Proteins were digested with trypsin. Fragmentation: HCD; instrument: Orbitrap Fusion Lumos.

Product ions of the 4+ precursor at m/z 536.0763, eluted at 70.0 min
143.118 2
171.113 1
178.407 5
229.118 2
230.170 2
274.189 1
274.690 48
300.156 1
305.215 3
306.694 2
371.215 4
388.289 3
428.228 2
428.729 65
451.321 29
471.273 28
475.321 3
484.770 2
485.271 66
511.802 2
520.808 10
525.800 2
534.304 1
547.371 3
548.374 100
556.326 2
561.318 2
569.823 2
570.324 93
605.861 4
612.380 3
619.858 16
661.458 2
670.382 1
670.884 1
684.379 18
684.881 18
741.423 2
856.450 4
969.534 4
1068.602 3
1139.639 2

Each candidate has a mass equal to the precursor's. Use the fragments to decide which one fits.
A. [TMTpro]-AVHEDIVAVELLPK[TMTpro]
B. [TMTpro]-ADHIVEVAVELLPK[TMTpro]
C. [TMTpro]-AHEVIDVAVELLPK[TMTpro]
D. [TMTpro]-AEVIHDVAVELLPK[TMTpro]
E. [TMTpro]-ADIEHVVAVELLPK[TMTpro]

Option A, [TMTpro]-AVHEDIVAVELLPK[TMTpro]. b and y ions that find a matching peak: 19 for A, 13 for B, 13 for C, 11 for D and 11 for E.

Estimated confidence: 0.99
Peak labels: 143.118 is int. VA-CO | 171.113 is int. VA | 229.118 is int. DI | 274.690 is y2++ | 300.156 is int. AVE | 305.215 is whole tag | 306.694 is b3++ | 371.215 is b4++ | 428.729 is b5++ | 451.321 is y1 | 475.321 is b2 | 485.271 is b6++ | 525.800 is b7-H2O++ | 548.374 is y2 | 556.326 is y12+++ | 561.318 is b8-H2O++ | 570.324 is b8++ | 612.380 is b3 | 619.858 is b9++ | 661.458 is y3 | 684.379 is b10++ | 684.881 is b10++ M+1 | 741.423 is b4 | 856.450 is b5 | 969.534 is b6 | 1068.602 is b7 | 1139.639 is b8